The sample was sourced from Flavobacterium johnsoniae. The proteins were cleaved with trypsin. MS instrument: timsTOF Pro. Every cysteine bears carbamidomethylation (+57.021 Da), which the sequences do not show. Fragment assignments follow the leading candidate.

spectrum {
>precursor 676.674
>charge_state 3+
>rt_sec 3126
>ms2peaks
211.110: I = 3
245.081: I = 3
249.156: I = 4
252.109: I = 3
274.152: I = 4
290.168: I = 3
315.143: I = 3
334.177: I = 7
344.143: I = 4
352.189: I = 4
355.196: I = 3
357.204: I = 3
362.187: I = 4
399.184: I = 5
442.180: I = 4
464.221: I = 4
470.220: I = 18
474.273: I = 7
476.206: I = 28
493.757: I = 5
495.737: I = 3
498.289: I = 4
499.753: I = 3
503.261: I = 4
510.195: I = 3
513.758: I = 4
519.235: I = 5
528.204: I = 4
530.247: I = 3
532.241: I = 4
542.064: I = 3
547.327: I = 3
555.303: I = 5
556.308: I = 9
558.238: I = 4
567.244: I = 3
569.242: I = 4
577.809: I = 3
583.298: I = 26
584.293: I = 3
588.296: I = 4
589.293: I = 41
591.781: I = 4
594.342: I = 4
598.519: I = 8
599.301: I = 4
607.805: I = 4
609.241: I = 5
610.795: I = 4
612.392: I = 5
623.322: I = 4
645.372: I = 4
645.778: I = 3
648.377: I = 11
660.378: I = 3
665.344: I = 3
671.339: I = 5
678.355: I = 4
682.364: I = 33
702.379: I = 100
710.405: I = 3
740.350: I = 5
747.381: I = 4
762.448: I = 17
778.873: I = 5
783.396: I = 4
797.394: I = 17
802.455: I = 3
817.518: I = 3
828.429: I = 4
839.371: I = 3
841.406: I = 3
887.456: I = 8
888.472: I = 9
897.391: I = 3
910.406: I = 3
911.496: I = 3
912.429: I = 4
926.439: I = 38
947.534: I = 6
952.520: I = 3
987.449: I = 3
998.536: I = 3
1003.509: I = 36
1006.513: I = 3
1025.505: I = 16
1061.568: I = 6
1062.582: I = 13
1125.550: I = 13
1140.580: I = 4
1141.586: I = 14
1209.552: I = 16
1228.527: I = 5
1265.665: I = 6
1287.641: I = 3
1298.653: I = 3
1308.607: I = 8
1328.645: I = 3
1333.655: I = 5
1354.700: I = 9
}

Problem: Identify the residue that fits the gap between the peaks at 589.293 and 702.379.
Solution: It works out to 113.086, which fits leucine or isoleucine (L/I) (residue mass 113.084).

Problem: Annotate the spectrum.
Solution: y4 at 476.206, y5 at 589.293, y6 at 702.379, y8 at 888.472, y9 at 1003.509, b2 at 252.109, b3 at 399.184, b4 at 470.220, b5 at 583.298, b6 at 682.364, b7 at 797.394, b8 at 926.439, b9 at 1025.505, y11-NH3(2+) at 607.805, y12-H2O at 1328.645, b6-NH3 at 665.344, b11-H2O at 1209.552, b12-H2O at 1308.607, a5 at 555.303, int VDE at 344.143

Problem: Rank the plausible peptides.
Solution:
1) HNFAIVDEVDSVLIDDAR | 0.99